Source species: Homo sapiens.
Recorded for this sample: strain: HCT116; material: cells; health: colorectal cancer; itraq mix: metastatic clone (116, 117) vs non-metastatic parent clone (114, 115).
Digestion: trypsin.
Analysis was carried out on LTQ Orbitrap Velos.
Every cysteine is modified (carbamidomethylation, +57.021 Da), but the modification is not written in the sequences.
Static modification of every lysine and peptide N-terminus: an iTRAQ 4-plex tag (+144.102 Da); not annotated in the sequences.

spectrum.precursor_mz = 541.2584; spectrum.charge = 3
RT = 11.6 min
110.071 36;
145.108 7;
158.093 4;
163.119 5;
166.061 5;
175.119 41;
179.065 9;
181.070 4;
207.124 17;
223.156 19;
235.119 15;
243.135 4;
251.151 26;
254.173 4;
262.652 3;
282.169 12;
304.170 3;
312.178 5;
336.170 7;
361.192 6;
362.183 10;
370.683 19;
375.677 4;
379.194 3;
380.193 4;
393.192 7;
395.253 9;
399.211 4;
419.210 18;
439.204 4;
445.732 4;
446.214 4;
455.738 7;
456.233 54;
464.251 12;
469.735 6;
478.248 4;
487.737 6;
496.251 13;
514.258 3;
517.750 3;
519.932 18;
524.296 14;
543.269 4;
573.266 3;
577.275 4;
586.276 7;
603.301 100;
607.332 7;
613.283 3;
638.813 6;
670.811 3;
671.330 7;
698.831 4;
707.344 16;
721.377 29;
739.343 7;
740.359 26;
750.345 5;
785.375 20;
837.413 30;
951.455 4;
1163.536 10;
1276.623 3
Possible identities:
* HLEM(ox)NPHFGSHR (prob. 0.90)
Formula: C67[13C]3H104N23[15N]O19S | Theoretical neutral mass: 1620.7701 Da | Error: -10.3 ppm | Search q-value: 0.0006 | Organism: Homo sapiens
Assignments:
110.071 36 <imm. H>;
145.108 7 <cleaved tag>;
158.093 4 <y1-17>;
163.119 5 <none>;
166.061 5 <none>;
175.119 41 <y1>;
179.065 9 <none>;
181.070 4 <none>;
207.124 17 <int. PH-28>;
223.156 19 <none>;
235.119 15 <int. PH>;
243.135 4 <int. LE>;
251.151 26 <none>;
254.173 4 <a1>;
262.652 3 <b3^2+>;
282.169 12 <b1>;
304.170 3 <none>;
312.178 5 <y2>;
336.170 7 <b4^2+>;
361.192 6 <none>;
362.183 10 <none>;
370.683 19 <y6^2+>;
375.677 4 <none>;
379.194 3 <none>;
380.193 4 <none>;
393.192 7 <b5^2+>;
395.253 9 <b2>;
399.211 4 <y3>;
419.210 18 <y7^2+>;
439.204 4 <y4-17>;
445.732 4 <none>;
446.214 4 <none>;
455.738 7 <none>;
456.233 54 <y4>;
464.251 12 <none>;
469.735 6 <none>;
478.248 4 <none>;
487.737 6 <none>;
496.251 13 <none>;
514.258 3 <none>;
517.750 3 <none>;
519.932 18 <precursor-64^3+>;
524.296 14 <b3>;
543.269 4 <none>;
573.266 3 <none>;
577.275 4 <none>;
586.276 7 <y5-17>;
603.301 100 <y5>;
607.332 7 <b4-64>;
613.283 3 <none>;
638.813 6 <y11-64^2+>;
670.811 3 <y11^2+>;
671.330 7 <b4>;
698.831 4 <none>;
707.344 16 <none>;
721.377 29 <b5-64>;
739.343 7 <none>;
740.359 26 <y6>;
750.345 5 <none>;
785.375 20 <b5>;
837.413 30 <y7>;
951.455 4 <y8>;
1163.536 10 <y10-64>;
1276.623 3 <y11-64>